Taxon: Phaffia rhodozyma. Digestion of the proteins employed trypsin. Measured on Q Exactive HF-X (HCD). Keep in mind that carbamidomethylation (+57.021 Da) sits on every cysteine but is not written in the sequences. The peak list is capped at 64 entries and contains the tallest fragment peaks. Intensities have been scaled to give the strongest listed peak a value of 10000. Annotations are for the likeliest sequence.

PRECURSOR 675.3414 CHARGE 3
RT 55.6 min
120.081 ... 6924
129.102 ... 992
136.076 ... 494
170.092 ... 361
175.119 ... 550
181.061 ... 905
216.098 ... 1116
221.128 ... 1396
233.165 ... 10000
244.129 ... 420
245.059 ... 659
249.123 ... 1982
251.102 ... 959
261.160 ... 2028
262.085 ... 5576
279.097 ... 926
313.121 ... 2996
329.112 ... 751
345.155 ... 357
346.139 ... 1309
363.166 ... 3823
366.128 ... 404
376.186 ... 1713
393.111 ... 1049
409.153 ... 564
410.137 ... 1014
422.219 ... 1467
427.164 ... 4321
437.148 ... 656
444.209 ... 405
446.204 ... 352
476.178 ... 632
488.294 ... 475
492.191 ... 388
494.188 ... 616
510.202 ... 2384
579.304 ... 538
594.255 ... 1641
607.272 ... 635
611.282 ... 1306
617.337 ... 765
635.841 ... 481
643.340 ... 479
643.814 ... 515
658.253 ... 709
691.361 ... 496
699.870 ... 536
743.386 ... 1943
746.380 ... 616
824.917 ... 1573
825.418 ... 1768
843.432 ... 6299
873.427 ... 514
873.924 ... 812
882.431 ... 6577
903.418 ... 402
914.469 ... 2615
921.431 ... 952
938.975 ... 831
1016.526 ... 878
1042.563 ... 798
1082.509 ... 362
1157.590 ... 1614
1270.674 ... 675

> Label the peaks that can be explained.
233.165  a2
120.081  imm. F
882.431  y14^2
843.432  y6
914.469  y7
261.160  b2
743.386  y12^2
825.418  y6-H2O
376.186  b3
1157.590  y9
824.917  y13^2
422.219  y6^2
216.098  int SQ
251.102  int YS
279.097  int DY
938.975  y15^2
873.924  y14-NH3^2
1042.563  y8
617.337  y4
1270.674  y10
494.188  int DYSQ
746.380  y5
175.119  y1
579.304  y9^2
699.870  y11^2
873.427  y14-H2O^2
691.361  y11-NH3^2
136.076  imm. Y
635.841  y10^2
488.294  y3
244.129  int DK
444.209  int SQID
366.128  int DYS

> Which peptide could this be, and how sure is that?
FIDYSQIDKAPEEK(gg)AR, confident